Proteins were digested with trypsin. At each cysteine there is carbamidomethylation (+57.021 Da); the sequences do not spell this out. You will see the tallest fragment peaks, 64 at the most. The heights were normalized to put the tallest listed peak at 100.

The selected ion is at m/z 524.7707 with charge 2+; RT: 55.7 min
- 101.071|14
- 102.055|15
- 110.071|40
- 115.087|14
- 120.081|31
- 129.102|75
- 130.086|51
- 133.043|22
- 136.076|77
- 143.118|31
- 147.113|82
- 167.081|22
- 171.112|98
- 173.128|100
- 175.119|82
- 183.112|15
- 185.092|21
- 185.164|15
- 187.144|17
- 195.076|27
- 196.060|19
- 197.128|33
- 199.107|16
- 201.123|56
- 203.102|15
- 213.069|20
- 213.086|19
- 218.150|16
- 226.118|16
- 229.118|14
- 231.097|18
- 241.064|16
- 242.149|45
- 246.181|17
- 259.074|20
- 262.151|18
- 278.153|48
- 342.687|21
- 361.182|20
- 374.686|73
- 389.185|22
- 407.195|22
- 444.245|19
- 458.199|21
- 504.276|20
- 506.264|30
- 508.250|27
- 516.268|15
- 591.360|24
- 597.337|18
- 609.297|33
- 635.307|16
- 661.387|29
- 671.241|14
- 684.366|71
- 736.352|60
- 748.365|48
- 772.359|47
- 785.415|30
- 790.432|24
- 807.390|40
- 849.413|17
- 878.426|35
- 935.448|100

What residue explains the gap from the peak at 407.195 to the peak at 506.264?
The gap amounts to 99.069; the matching residue is valine (V) at residue mass 99.068.

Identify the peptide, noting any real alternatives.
{"LGAATEVEMK": 0.99}

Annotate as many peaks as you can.
102.06 immonium E | 129.10 y1-H2O+ | 130.09 y1-NH3+ | 143.12 a2+ | 147.11 y1+ | 171.11 b2+ | 242.15 b3+ | 278.15 y2+ | 389.19 y3-H2O+ | 407.20 y3+ | 506.26 y4+ | 635.31 y5+ | 736.35 y6+ | 807.39 y7+ | 878.43 y8+ | 935.45 y9+

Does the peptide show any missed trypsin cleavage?
It has none.

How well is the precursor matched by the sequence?
The calculated m/z comes out at 524.7708, for an error of -0.2 ppm.

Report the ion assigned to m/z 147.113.
The m/z 147.113 peak is y1+, meaning the last residue (K), charge 1+.